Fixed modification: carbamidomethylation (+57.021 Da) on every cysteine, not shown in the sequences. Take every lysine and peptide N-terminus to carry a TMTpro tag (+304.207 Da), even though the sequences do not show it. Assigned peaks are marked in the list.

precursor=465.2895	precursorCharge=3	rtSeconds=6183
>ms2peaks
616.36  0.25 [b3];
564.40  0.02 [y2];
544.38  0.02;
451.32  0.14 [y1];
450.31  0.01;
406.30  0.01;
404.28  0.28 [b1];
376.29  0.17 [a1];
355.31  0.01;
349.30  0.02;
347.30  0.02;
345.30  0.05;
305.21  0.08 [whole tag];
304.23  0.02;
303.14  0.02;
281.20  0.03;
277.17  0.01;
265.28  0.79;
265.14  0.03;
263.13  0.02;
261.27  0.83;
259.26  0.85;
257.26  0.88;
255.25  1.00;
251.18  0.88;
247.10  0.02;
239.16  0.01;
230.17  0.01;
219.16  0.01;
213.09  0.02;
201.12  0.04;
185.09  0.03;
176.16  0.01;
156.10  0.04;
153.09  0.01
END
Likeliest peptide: VPDVDIK
Certainty: 0.90
Modifications: only the fixed ones
Elemental formula: C51[13C]14H110N10[15N]4O18
Explained intensity: 14%
Backbone bonds with an ion: 4 of 6
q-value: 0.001
Neutral mass: 1392.847 Da
Stretches of unproven order: P2-D3, V4-D5

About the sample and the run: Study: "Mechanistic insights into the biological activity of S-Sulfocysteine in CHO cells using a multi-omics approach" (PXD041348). The material is from Cricetulus griseus. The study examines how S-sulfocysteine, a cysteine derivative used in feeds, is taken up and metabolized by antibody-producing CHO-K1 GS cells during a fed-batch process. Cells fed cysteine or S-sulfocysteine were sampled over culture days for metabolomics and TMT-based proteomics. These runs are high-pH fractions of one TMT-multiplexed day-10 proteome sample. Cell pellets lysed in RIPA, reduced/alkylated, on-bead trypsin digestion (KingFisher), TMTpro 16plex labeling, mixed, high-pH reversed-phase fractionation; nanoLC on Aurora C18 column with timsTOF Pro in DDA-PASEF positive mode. Conditions of this sample: run type: fraction series; strain: CHO-K1 GS; material: cells; extract: tryptic peptides, high pH reversed-phase fraction; fraction: fraction 2. The digesting enzyme was trypsin. These spectra were measured on timsTOF Pro.